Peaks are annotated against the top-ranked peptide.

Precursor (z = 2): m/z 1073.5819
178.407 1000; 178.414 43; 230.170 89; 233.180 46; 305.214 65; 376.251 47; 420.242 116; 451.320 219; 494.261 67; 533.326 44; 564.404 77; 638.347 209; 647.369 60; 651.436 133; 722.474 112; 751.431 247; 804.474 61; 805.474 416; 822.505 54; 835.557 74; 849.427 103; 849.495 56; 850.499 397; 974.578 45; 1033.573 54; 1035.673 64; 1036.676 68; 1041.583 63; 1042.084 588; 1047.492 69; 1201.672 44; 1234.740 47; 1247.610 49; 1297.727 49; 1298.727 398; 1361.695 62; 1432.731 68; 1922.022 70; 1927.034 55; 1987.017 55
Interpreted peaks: 451.320 y1; 564.404 y2; 651.436 y3; 722.474 y4; 835.557 y5; 1035.673 y7; 1297.727 y9; 420.242 b1; 533.326 b2; 647.369 b3; 849.427 b5; 1047.492 b7-CH4SO; 1247.610 b9-CH4SO; 1041.583 parent-CH4SO++; 305.214 tag ion; 1036.676 y7 isotope
Top hit: [TMTpro]-DLNSDM[Oxidation]DSILASLK[TMTpro] - very strong, 99%
Mods: a TMTpro tag on the N-terminus, oxidation on M6 and a TMTpro tag on K14 | Molecular formula: C79[13C]14H158N18[15N]4O32S | Monoisotopic mass: 2145.1484 Da | Mass error: +0.4 ppm | Source protein: Trifunctional enzyme subunit alpha, mitochondrial (HADHA, P40939) | Order taken from the database: S4-D5, M6-D7, S8-I9

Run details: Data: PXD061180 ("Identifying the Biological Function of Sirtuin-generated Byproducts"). The specimen is from Homo sapiens. Experimental condition: strain: HCT116; material: cell lysate; extract: soluble fraction after 48-58 °C heat gradient; multiplexed treatments: water control, O-acetyl-ADP-ribose, ADP-ribose, nicotinamide, NAD, AMP (1 mM each). Digestion: trypsin. Recorded with HCD fragmentation (instrument: Orbitrap Fusion Lumos).